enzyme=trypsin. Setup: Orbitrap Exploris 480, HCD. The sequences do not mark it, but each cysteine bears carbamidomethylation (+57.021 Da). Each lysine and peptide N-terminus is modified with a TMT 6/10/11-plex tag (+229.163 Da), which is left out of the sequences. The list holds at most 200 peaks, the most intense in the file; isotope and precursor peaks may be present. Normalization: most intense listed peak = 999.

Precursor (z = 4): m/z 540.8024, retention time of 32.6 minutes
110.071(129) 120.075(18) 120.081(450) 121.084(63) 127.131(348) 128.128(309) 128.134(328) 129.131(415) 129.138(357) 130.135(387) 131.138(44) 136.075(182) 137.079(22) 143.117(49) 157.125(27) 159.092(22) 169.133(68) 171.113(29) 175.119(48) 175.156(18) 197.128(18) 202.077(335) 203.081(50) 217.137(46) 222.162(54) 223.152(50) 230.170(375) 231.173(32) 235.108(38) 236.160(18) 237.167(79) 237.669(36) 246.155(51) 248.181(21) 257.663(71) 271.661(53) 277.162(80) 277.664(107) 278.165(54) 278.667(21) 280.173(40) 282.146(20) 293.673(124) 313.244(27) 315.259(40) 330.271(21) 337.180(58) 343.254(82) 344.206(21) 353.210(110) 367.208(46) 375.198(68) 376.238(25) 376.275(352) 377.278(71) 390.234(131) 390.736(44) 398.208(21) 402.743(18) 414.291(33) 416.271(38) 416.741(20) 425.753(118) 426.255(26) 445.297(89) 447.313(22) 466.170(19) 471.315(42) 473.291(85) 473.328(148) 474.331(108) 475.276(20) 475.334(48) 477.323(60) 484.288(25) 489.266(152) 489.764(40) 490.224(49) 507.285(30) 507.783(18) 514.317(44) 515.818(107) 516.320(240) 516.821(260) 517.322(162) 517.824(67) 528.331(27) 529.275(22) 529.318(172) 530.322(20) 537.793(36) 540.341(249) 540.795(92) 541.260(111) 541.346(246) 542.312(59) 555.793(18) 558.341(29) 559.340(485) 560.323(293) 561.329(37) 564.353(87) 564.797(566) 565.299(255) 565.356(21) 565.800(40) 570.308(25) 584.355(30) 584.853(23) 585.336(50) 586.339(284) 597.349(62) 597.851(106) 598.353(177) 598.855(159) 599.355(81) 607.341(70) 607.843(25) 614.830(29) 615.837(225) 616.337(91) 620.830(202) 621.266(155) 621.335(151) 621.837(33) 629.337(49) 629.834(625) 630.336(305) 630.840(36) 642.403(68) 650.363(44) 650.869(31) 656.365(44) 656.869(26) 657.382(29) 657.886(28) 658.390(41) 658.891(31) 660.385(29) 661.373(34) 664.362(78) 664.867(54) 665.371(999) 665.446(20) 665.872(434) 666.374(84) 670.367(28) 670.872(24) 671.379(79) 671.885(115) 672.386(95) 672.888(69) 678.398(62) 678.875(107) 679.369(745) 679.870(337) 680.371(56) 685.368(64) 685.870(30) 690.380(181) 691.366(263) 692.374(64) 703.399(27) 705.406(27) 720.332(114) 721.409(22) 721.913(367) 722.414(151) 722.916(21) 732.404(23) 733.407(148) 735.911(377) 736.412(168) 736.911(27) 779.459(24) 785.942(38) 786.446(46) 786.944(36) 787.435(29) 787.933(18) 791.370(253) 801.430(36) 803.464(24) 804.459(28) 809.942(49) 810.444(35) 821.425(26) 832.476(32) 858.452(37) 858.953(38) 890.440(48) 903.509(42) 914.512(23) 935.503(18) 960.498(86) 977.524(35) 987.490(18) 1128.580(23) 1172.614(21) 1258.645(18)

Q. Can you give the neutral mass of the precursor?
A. Computed: 2159.180 Da. Method: (m/z − 1.00728) × 4.

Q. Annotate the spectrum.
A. 376.28 = y(1), 445.30 = y(2), 223.15 = y(2)^2+, 559.34 = y(3), 280.17 = y(3)^2+, 690.38 = y(4), 803.46 = y(5), 343.25 = b(1), 414.29 = b(2), 529.32 = b(3), 821.43 = b(5), 977.52 = b(6), 489.27 = b(6)^2+, 537.79 = b(7)^2+, 629.83 = b(9)^2+, 679.37 = b(10)^2+, 735.91 = b(11)^2+, 801.43 = b(12)^2+, 858.45 = b(13)^2+, 271.66 = y(3)-NH3^2+, 337.18 = y(4)-NH3^2+, 960.50 = b(6)-NH3, 529.28 = b(7)-NH3^2+, 620.83 = b(9)-H2O^2+, 670.37 = b(10)-H2O^2+, 315.26 = a(1), 282.15 = internal PPS, 136.08 = immonium Y, 230.17 = intact tag, 127.13 = tag reporter, 128.13 = tag reporter, 128.13 = tag reporter, 129.13 = tag reporter, 129.14 = tag reporter, 130.14 = tag reporter, 131.14 = tag reporter, 137.08 = immonium Y iso1, 231.17 = intact tag iso1, 377.28 = y(1) iso1, 489.76 = b(6)^2+ iso1, 530.32 = b(3) iso1, 621.34 = b(9)-H2O^2+ iso1, 621.84 = b(9)-H2O^2+ iso2, 630.34 = b(9)^2+ iso1, 630.84 = b(9)^2+ iso2, 670.87 = b(10)-H2O^2+ iso1, 679.87 = b(10)^2+ iso1, 680.37 = b(10)^2+ iso2, 736.41 = b(11)^2+ iso1, 736.91 = b(11)^2+ iso2, 858.95 = b(13)^2+ iso1

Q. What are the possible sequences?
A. LADYERPPSVLMNS[Dehydrated]K (0.90)